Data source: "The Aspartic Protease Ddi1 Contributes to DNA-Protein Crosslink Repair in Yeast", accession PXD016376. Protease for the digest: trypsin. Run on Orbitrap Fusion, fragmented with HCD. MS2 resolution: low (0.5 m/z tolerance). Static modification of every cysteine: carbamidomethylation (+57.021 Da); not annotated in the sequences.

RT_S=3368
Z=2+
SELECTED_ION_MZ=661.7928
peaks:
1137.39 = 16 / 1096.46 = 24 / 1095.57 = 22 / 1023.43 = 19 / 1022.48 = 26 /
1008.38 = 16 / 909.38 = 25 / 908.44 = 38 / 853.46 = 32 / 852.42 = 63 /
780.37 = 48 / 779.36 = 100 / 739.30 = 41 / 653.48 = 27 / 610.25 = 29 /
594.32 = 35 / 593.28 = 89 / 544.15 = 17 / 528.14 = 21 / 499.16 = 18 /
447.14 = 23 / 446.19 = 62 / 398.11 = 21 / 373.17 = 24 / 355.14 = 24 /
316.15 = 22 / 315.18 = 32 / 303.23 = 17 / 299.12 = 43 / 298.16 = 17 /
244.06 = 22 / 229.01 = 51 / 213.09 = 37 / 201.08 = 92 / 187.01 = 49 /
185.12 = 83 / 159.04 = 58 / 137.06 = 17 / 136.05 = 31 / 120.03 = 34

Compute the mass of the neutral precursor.
1321.571 Da; that is (m/z − 1.00728) times 2.

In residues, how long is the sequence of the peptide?
Length: 10 residues.

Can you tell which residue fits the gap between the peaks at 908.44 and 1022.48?
gap=114.04; residue=asparagine (N); residue mass=114.04

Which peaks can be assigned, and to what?
185.12 is y1 +R(+10), 299.12 is y2 +N, 446.19 is y3 +F, 593.28 is y4 +F, 779.36 is y5 +W, 908.44 is y6 +E, 1022.48 is y7 +N, 187.01 is b2 +DA, 544.15 is b5 +NNE, 398.11 is b4-NH3, 120.03 is imm F, 447.14 is y3 13C, 594.32 is y4 13C, 780.37 is y5 13C, 909.38 is y6 13C, 1023.43 is y7 13C

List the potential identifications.
1. DANNEWFFNR(+10), probability 0.99